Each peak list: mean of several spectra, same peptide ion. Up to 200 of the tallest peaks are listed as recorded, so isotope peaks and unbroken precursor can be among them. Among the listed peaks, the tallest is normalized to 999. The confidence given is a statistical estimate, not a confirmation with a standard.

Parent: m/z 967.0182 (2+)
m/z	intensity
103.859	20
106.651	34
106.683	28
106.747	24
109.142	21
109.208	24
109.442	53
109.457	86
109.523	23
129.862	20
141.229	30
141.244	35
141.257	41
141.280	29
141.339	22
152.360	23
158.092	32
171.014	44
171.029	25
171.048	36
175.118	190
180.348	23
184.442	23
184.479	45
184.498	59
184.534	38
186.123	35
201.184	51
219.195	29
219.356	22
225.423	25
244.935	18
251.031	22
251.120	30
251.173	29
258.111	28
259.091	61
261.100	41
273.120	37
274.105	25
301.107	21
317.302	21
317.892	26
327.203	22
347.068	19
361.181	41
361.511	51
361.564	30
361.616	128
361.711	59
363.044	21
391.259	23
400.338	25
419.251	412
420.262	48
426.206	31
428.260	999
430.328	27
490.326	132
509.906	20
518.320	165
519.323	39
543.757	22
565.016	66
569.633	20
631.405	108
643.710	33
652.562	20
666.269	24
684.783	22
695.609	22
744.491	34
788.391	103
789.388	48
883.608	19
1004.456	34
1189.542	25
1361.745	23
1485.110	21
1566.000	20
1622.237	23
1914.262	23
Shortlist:
* (+304.21)-NVIIANSEGIQEADR	0.99
Molecular formula: C74[13C]7H137N24[15N]O29 | Intensity explained: 33% | Backbone bonds with an ion: 8 of 14 | Protein match: Glucose-1-phosphate adenylyltransferase large subunit 1, chloroplastic (ADG2, P55229) | Position in protein: 482-496 | Protein's organism: Arabidopsis thaliana | Stretches of unproven order: A5-N6, S7-E8, G9-E12, A13-D14
Fragment annotation:
175.12  y1
361.18  y3
788.39  y7
1004.46  y9
1189.54  y11
419.25  b1
518.32  b2
631.41  b3
744.49  b4
158.09  y1-NH3
273.12  y2-NH3
391.26  a1
490.33  a2
274.11  internal-SEG
420.26  b1 M+1
519.32  b2 M+1
789.39  y7 M+1

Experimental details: The sample material stems from Arabidopsis thaliana. Fragmented using HCD.